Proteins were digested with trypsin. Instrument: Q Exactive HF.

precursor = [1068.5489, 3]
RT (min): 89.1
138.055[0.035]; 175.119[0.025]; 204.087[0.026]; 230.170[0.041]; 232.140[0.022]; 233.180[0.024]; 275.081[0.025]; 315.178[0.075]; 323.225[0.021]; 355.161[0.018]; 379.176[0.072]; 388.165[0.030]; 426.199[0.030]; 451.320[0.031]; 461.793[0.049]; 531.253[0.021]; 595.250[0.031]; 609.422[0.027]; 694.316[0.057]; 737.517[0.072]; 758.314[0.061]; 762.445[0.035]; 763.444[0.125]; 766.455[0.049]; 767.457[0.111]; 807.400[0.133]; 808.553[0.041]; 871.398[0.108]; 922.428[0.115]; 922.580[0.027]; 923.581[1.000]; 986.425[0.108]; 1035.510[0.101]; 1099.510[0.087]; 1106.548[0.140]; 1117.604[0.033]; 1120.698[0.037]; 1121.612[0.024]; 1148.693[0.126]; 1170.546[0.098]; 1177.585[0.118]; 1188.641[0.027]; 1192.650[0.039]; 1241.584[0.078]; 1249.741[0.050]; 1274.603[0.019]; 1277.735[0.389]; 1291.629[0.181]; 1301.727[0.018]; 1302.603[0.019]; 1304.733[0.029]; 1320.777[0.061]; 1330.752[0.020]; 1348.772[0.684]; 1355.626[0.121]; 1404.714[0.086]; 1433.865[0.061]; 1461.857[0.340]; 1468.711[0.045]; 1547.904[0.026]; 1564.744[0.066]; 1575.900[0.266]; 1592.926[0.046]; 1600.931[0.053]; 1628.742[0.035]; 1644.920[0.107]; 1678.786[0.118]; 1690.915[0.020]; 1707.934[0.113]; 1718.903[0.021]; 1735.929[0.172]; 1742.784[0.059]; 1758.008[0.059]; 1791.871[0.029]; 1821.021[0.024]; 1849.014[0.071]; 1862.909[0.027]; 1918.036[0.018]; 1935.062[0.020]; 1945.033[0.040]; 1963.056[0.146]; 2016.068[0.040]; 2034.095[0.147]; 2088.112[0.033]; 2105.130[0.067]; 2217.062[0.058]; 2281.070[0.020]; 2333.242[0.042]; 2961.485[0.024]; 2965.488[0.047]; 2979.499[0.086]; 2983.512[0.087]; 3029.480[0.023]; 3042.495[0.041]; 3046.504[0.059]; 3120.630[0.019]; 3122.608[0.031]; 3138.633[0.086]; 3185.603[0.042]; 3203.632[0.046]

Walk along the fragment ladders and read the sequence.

Precursor (3+) at m/z 1068.5489: neutral mass 3202.625 Da.

y series from the C-terminal end, starting value H2O + H+ (19.018):
y1 175.119: +156.101 = R
y2 232.140: +57.021 = G
y3 379.176: +147.036 = M(+15.99)
y5 595.250: +216.074 = a gap consistent with D + T, or E + S
y6 758.314: +163.064 = Y
y7 871.398: +113.084 = L/I
y8 986.425: +115.027 = D
y9 1099.510: +113.085 = L/I
y10 1170.546: +71.036 = A
y11 1241.584: +71.038 = A
y12 1355.626: +114.042 = N
y13 1468.711: +113.085 = L/I
y14 1628.742: +160.031 = C(+57.02)
y15 1742.784: +114.042 = N
y ion 2281.070: +538.286 = a gap of unknown composition
From the end of the y ladder to the whole peptide (MH+): 922.56 = a gap of unknown composition

b series, N-terminal residue first, counted from a proton (1.007):
b1 737.517: +736.510 = K(+304.21) with the terminal +304.21
b2 808.553: +71.036 = A
b3 923.581: +115.028 = D
b5 1148.693: +225.112 = a gap consistent with P + Q
b6 1277.735: +129.042 = E
b7 1348.772: +71.037 = A
b8 1461.857: +113.085 = L/I
b9 1575.900: +114.043 = N
b10 1735.929: +160.029 = C(+57.02)
b11 1849.014: +113.085 = L/I
b12 1963.056: +114.042 = N
b13 2034.095: +71.039 = A
b14 2105.130: +71.035 = A
b16 2333.242: +228.112 = a gap consistent with D + L/I, or E + V, or M + P

The steps fix [TMTpro]-K[TMTpro]AD<225.112>EALNC[Carbamidomethyl]LNAALDLY<216.074>M[Oxidation]GR, where a mass stands for residues that they leave open. Any L could be I.

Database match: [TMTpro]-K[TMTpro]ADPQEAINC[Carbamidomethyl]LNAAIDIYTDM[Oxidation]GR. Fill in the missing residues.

- PQ: calculated 225.111, observed 225.112
- TD: calculated 216.075, observed 216.074
The peptide's calculated mass is 3202.625 Da.

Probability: 0.99
Fragment assignments: 175.119 -> y1, 232.140 -> y2, 275.081 -> int(NC[Carbamidomethyl]), 315.178 -> y3-CH4SO, 355.161 -> int(PQE), 379.176 -> y3, 388.165 -> int(INC[Carbamidomethyl]), 426.199 -> int(PQEA), 531.253 -> y5-CH4SO, 595.250 -> y5, 694.316 -> y6-CH4SO, 737.517 -> b1, 758.314 -> y6, 807.400 -> y7-CH4SO, 808.553 -> b2, 871.398 -> y7, 922.428 -> y8-CH4SO, 923.581 -> b3, 986.425 -> y8, 1035.510 -> y9-CH4SO, 1099.510 -> y9, 1106.548 -> y10-CH4SO, 1120.698 -> a5, 1148.693 -> b5, 1170.546 -> y10, 1177.585 -> y11-CH4SO, 1241.584 -> y11, 1249.741 -> a6, 1277.735 -> b6, 1291.629 -> y12-CH4SO, 1320.777 -> a7, 1330.752 -> b7-H2O, 1348.772 -> b7, 1355.626 -> y12, 1404.714 -> b20-NH3^2, 1433.865 -> a8, 1461.857 -> b8, 1468.711 -> y13, 1547.904 -> a9, 1564.744 -> y14-CH4SO, 1575.900 -> b9, 1628.742 -> y14, 1678.786 -> y15-CH4SO, 1707.934 -> a10, 1718.903 -> b10-NH3, 1735.929 -> b10, 1742.784 -> y15, 1791.871 -> y16-CH4SO, 1821.021 -> a11, 1849.014 -> b11, 1862.909 -> y17-CH4SO, 1935.062 -> a12, 1945.033 -> b12-H2O, 1963.056 -> b12, 2016.068 -> b13-H2O, 2034.095 -> b13, 2088.112 -> b14-NH3, 2105.130 -> b14, 2217.062 -> y20-CH4SO, 2281.070 -> y20, 2333.242 -> b16, 3203.632 -> p